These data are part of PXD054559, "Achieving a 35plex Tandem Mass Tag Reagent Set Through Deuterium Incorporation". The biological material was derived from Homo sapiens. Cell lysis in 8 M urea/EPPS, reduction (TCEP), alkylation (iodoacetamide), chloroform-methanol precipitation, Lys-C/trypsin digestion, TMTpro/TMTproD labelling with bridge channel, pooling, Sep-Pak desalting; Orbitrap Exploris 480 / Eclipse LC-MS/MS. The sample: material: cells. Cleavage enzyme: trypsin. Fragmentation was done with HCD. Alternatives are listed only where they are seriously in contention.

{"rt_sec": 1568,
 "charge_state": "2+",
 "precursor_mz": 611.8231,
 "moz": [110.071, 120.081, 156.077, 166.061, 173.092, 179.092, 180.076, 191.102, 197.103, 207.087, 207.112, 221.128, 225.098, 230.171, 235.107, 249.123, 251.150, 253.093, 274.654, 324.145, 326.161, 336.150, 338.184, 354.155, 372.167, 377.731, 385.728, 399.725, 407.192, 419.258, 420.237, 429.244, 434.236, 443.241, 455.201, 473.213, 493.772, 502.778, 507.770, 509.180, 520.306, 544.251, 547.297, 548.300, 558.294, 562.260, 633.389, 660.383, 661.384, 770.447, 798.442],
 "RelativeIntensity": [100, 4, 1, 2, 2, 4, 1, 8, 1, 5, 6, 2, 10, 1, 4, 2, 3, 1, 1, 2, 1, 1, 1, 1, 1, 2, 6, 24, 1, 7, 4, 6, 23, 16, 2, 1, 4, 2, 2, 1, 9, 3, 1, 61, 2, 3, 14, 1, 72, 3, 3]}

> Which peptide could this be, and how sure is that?
[TMTpro]-NEIHSFTA
Match probability: 95%

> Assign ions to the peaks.
immonium H at 110.071 | immonium F at 120.081 | y2-H2O at 173.092 | y2 at 191.102 | int. HS-CO at 197.103 | int. HS-H2O at 207.087 | int. SF-CO at 207.112 | int. FT-CO at 221.128 | int. HS at 225.098 | int. SF at 235.107 | int. FT at 249.123 | int. IH at 251.150 | int. IHS at 338.184 | int. HSF-H2O at 354.155 | int. HSF at 372.167 | b4++ at 399.725 | y4-H2O at 407.192 | b1 at 419.258 | b5-H2O++ at 434.236 | b5++ at 443.241 | int. HSFT at 473.213 | b6-H2O++ at 507.770 | a2 at 520.306 | y5-H2O at 544.251 | b2 at 548.300 | b7-H2O++ at 558.294 | y5 at 562.260 | a3 at 633.389 | b3 at 661.384 | a4 at 770.447 | b4 at 798.442

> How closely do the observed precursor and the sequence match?
Expected m/z 611.8230; deviation +0.2 ppm.

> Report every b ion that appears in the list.
b1, b2, b3, b4 and b5.